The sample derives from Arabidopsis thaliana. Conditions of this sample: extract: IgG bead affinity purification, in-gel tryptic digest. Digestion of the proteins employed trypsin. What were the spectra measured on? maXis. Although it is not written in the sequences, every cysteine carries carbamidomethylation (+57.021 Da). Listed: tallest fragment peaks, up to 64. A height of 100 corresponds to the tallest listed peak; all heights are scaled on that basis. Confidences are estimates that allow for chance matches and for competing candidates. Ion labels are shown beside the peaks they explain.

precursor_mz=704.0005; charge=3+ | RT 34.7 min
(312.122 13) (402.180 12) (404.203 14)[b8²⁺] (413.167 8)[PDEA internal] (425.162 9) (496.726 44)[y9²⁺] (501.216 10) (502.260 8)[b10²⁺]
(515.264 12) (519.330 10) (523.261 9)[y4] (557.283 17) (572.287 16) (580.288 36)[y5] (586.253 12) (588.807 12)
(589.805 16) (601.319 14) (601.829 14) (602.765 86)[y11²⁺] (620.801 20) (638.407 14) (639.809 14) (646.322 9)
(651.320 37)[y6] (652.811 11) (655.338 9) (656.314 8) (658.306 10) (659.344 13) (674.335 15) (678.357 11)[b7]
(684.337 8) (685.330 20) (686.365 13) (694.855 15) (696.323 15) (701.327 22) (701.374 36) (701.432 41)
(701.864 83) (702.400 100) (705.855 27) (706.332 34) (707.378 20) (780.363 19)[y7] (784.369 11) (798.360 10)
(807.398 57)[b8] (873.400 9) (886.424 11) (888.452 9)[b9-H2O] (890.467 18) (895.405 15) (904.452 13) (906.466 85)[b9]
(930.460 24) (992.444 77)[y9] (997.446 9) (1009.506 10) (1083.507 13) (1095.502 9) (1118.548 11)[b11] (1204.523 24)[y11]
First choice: APHGTTLEVPDPDEAGGYQR
Confidence: secure
Modified residues: none; Chemical formula: C90H136N26O33; Calculated monoisotopic mass: 2108.9763 Da; Precursor mass error: +1.6 ppm; Bond coverage: 9 of 19; Residues the ladder does not order: A1-L7, P12-D13, G17-R20